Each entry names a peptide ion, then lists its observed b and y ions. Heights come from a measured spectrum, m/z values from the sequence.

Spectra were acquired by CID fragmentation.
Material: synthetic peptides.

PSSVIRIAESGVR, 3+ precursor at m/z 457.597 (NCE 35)
166.108/1 [y3^2] 175.119/3 [y1] 185.092/9 [b2] 209.624/1 [y4^2] 272.124/2 [b3] 274.145/1 [y5^2] 274.187/1 [y2] 309.664/1 [y6^2] 320.692/4 [b6^2] 331.209/2 [y3]
366.206/1 [y7^2] 371.193/2 [b4] 377.235/3 [b7^2] 412.753/3 [b8^2] 418.241/11 [y4] 444.257/6 [y8^2] 477.274/4 [b9^2] 484.277/1 [b5] 500.799/24 [y9^2] 520.790/1 [b10^2]
547.283/7 [y5] 549.301/2 [b11^2] 550.333/12 [y10^2] 593.849/100 [y11^2] 598.835/4 [b12^2] 618.321/3 [y6] 637.365/94 [y12^2] 640.378/1 [b6] 731.405/3 [y7] 753.462/1 [b7]
824.499/1 [b8] 887.506/1 [y8] 953.541/1 [b9] 1000.590/1 [y9] 1040.573/1 [b10] 1097.595/1 [b11] 1099.658/1 [y10]

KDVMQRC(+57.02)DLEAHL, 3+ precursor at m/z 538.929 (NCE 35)
172.102/1 [b3^2] 235.124/1 [y4^2] 244.129/3 [b2] 269.161/5 [y2] 291.666/1 [y5^2] 340.198/9 [y3] 343.198/2 [b3] 349.179/1 [y6^2] 379.703/1 [b6^2] 429.195/2 [y7^2]
459.718/9 [b7^2] 469.241/4 [y4] 474.238/8 [b4] 507.245/6 [y8^2] 517.231/15 [b8^2] 571.275/10 [y9^2] 573.773/2 [b9^2] 582.325/6 [y5] 602.297/3 [b5] 636.795/20 [y10^2]
638.295/24 [b10^2] 673.813/33 [b11^2] 686.329/28 [y11^2] 697.352/2 [y6] 742.343/23 [b12^2] 743.842/100 [y12^2] 758.398/1 [b6] 857.382/2 [y7] 918.428/1 [b7] 1013.483/1 [y8]
1033.455/1 [b8] 1141.542/1 [y9] 1146.539/1 [b9] 1275.582/1 [b10] 1346.619/1 [b11]

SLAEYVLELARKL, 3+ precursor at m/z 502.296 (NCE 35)
201.123/34 [b2] 244.171/1 [y4^2] 260.197/1 [y2] 272.160/4 [b3] 300.713/1 [y5^2] 365.235/1 [y6^2] 401.203/2 [b4] 416.298/1 [y3] 421.777/2 [y7^2] 471.311/3 [y8^2]
487.335/1 [y4] 552.842/14 [y9^2] 564.266/1 [b5] 600.419/1 [y5] 617.364/1 [y10^2] 623.346/1 [b11^2] 652.882/100 [y11^2] 663.335/1 [b6] 687.393/1 [b12^2] 709.424/5 [y12^2]
729.462/1 [y6] 776.419/1 [b7] 842.546/1 [y7] 905.461/1 [b8] 941.614/1 [y8] 1018.546/1 [b9] 1089.583/1 [b10] 1104.678/1 [y9] 1245.684/1 [b11]

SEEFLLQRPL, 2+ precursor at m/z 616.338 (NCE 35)
217.082/5 [b2] 229.155/42 [y2] 346.124/8 [b3] 370.245/1 [y6^2] 385.256/47 [y3] 443.779/1 [y7^2] 493.193/12 [b4] 502.264/29 [b8^2] 508.300/9 [y8^2] 513.314/49 [y4]
550.790/5 [b9^2] 606.277/19 [b5] 626.398/45 [y5] 719.361/31 [b6] 739.482/19 [y6] 847.420/26 [b7] 886.551/13 [y7] 1003.521/100 [b8] 1015.594/7 [y8] 1100.573/1 [b9]

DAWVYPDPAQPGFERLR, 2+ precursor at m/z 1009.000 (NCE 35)
288.203/1 [y2] 373.151/3 [b3] 444.304/1 [y3] 472.219/3 [b4] 501.778/1 [y8^2] 537.296/1 [y9^2] 573.347/1 [y4] 585.823/100 [y10^2] 635.282/4 [b5] 643.336/1 [y11^2]
691.862/1 [y12^2] 720.415/1 [y5] 732.335/1 [b6] 773.394/1 [y13^2] 777.437/1 [y6] 822.928/1 [y14^2] 847.362/1 [b7] 865.402/1 [b15^2] 874.489/5 [y7] 915.968/2 [y15^2]
921.944/1 [b16^2] 944.415/1 [b8] 951.487/27 [y16^2] 1002.548/1 [y8] 1015.452/1 [b9] 1073.585/1 [y9] 1143.510/1 [b10] 1170.638/27 [y10] 1240.563/1 [b11] 1285.665/1 [y11]
1297.585/1 [b12] 1382.718/1 [y12] 1444.653/1 [b13] 1545.781/1 [y13] 1573.696/1 [b14] 1644.849/1 [y14] 1729.797/1 [b15] 1842.881/1 [b16] 1901.966/1 [y16]

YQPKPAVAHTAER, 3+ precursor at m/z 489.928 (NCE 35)
175.119/1 [y1] 259.142/1 [b4^2] 292.129/29 [b2] 304.162/1 [y2] 307.156/4 [y5^2] 342.675/2 [y6^2] 343.187/2 [b6^2] 375.199/3 [y3] 389.182/1 [b3] 392.209/1 [y7^2]
427.728/1 [y8^2] 428.240/1 [b8^2] 476.246/35 [y4] 476.254/35 [y9^2] 496.769/1 [b9^2] 517.277/1 [b4] 540.301/3 [y10^2] 547.293/2 [b10^2] 588.828/100 [y11^2] 613.305/5 [y5]
614.330/2 [b5] 647.333/4 [b12^2] 684.342/3 [y6] 685.367/1 [b6] 783.411/1 [y7] 784.435/2 [b7] 854.448/1 [y8] 855.472/2 [b8] 951.501/17 [y9] 992.531/1 [b9]

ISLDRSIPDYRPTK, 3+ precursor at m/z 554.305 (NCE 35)
173.110/2 [y3^2] 201.123/3 [b2] 248.160/1 [y2] 251.161/1 [y4^2] 293.171/1 [b5^2] 332.692/100 [y5^2] 336.687/1 [b6^2] 345.213/3 [y3] 390.206/1 [y6^2] 393.229/3 [b7^2]
438.732/60 [y7^2] 441.756/1 [b8^2] 495.274/1 [y8^2] 499.269/1 [b9^2] 501.314/2 [y4] 585.336/2 [b5] 616.841/7 [y10^2] 658.852/3 [b11^2] 664.378/15 [y5] 672.367/11 [b6]
674.354/7 [y11^2] 707.378/1 [b12^2] 730.896/35 [y12^2] 757.902/8 [b13^2] 774.412/44 [y13^2] 779.405/7 [y6] 785.452/34 [b7] 876.457/26 [y7] 882.504/1 [b8] 989.541/1 [y8]
997.531/39 [b9] 1076.573/1 [y9]

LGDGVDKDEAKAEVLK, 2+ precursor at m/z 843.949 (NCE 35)
260.197/4 [y2] 286.140/3 [b3] 343.161/2 [b4] 359.265/9 [y3] 442.230/8 [b5] 444.263/4 [y8^2] 465.214/1 [b9^2] 488.308/7 [y4] 557.257/16 [b6] 559.345/17 [y5]
564.780/4 [b11^2] 565.824/7 [y10^2] 600.299/4 [b12^2] 623.338/8 [y11^2] 664.820/5 [b13^2] 672.872/4 [y12^2] 685.352/12 [b7] 687.440/14 [y6] 701.383/100 [y13^2] 714.354/17 [b14^2]
758.477/34 [y7] 758.896/34 [y14^2] 770.896/42 [b15^2] 787.407/13 [y15^2] 800.378/27 [b8] 887.520/24 [y8] 929.421/16 [b9] 1000.458/22 [b10] 1002.547/34 [y9] 1128.553/17 [b11]
1130.642/39 [y10] 1199.590/8 [b12] 1245.668/29 [y11] 1328.633/14 [b13] 1344.737/1 [y12] 1427.701/21 [b14] 1516.785/1 [y14] 1540.785/6 [b15]

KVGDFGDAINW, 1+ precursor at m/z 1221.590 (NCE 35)
400.219/5 [b4] 432.224/2 [y3] 503.261/1 [y4] 547.287/7 [b5] 604.309/5 [b6] 618.288/5 [y5] 675.310/2 [y6] 719.336/61 [b7] 790.373/25 [b8] 822.378/24 [y7]
903.457/100 [b9] 937.405/1 [y8] 994.427/5 [y9] 1017.500/68 [b10] 1093.495/6 [y10]

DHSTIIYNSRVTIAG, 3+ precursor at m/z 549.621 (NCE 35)
221.090/1 [b4^2] 253.093/1 [b2] 260.160/11 [y3] 334.174/3 [b6^2] 340.125/5 [b3] 352.208/2 [y7^2] 361.208/8 [y4] 409.230/3 [y8^2] 415.706/4 [b7^2] 441.173/5 [b4]
460.277/12 [y5] 472.727/10 [b8^2] 516.243/14 [b9^2] 554.257/1 [b5] 594.294/10 [b10^2] 616.378/5 [y6] 643.828/25 [b11^2] 654.370/4 [y12^2] 667.341/10 [b6] 694.352/71 [b12^2]
703.410/6 [y7] 750.894/100 [b13^2] 766.415/5 [y14^2] 786.412/21 [b14^2] 817.453/3 [y8] 830.404/2 [b7] 944.447/1 [b8] 980.516/1 [y9] 1031.479/1 [b9] 1206.684/1 [y11]
1307.732/1 [y12]

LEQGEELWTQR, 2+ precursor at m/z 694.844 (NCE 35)
243.134/26 [b2] 303.178/10 [y2] 352.198/1 [y5^2] 371.193/11 [b3] 404.225/100 [y3] 428.214/4 [b4] 481.241/1 [y7^2] 509.751/1 [y8^2] 557.257/14 [b5] 573.781/90 [y9^2]
590.305/88 [y4] 638.302/16 [y10^2] 686.299/45 [b6] 703.389/34 [y5] 799.383/39 [b7] 832.431/37 [y6] 961.474/14 [y7] 985.463/57 [b8] 1018.495/54 [y8] 1086.510/9 [b9]
1146.554/55 [y9] 1214.569/8 [b10] 1275.596/2 [y10]

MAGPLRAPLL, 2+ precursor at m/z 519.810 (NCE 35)
203.085/9 [b2] 245.186/2 [y2] 260.106/5 [b3] 285.192/1 [y5^2] 313.676/1 [b6^2] 342.239/19 [y3] 349.194/1 [b7^2] 357.159/1 [b4] 390.261/14 [y7^2] 397.721/15 [b8^2]
413.276/18 [y4] 418.771/67 [y8^2] 454.263/100 [b9^2] 454.290/100 [y9^2] 470.243/4 [b5] 569.377/10 [y5] 626.344/13 [b6] 682.461/2 [y6] 697.381/29 [b7] 779.514/12 [y7]
794.434/2 [b8] 836.535/38 [y8] 907.518/18 [b9] 907.572/18 [y9]